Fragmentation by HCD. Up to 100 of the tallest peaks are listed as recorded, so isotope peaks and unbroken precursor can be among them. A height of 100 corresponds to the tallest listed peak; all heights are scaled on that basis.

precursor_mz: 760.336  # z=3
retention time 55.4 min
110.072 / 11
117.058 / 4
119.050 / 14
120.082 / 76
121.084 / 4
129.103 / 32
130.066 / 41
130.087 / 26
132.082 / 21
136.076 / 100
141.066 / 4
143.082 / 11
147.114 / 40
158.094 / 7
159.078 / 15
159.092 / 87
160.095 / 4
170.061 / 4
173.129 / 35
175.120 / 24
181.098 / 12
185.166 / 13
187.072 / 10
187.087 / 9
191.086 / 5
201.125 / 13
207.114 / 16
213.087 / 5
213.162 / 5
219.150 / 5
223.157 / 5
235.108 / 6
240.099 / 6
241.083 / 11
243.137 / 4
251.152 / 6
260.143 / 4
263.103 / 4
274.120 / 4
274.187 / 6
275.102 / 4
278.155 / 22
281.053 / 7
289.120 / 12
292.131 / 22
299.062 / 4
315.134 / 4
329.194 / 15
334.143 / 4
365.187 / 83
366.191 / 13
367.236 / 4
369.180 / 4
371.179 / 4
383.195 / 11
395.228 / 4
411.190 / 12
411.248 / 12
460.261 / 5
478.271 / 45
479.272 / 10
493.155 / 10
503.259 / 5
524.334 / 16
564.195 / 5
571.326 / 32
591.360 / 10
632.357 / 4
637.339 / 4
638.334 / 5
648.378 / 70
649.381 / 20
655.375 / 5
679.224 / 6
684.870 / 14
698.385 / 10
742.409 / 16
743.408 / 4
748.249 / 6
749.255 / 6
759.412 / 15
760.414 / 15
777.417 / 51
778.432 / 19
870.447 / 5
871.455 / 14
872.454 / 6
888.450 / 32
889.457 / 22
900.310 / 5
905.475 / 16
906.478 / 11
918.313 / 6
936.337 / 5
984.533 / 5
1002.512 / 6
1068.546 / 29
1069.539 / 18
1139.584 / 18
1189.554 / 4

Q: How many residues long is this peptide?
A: It contains 20 residues.

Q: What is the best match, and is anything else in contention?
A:
1) N[+0.9840]AFDDDSTSWAYQEGILSMK: 0.99

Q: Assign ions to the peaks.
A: immonium Y (136.076) | immonium W (159.092) | y_3 (365.187) | immonium F (120.082) | y_6 (648.378) | y_7 (777.417) | y_4 (478.271) | y_1 (147.114) | int. LS-CO (173.129) | y_8-NH3 (888.450) | y_1-H2O (129.103) | y_9 (1068.546) | y_1-NH3 (130.087) | y_2 (278.155) | int. YQ (292.131) | y_8-NH3 13C (889.457) | y_6 13C (649.381) | y_10 (1139.584) | int. AY-CO (207.114) | y_8 (905.475) | a_2 (159.078) | y_3 13C (366.191) | int. LS (201.125) | y_8 13C (906.478) | b_2 (187.072) | y_4 13C (479.272) | y_5 (591.360) | int. AY (235.108) | b_6 (679.224) | b_7-H2O (748.249) | b_5 (564.195) | y_4-H2O (460.261) | y_2-H2O (260.143) | int. FD (263.103) | int. SW (274.120) | immonium W 13C (160.095) | immonium F 13C (121.084) | int. QEG (315.134) | b_3 (334.143)

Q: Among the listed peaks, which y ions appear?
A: y1, y2, y3, y4, y5, y6, y7, y8, y9 and y10.

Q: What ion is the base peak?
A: The ion immonium Y accounts for m/z 136.076: the immonium ion of tyrosine.

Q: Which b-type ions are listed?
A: b2, b3, b5 and b6.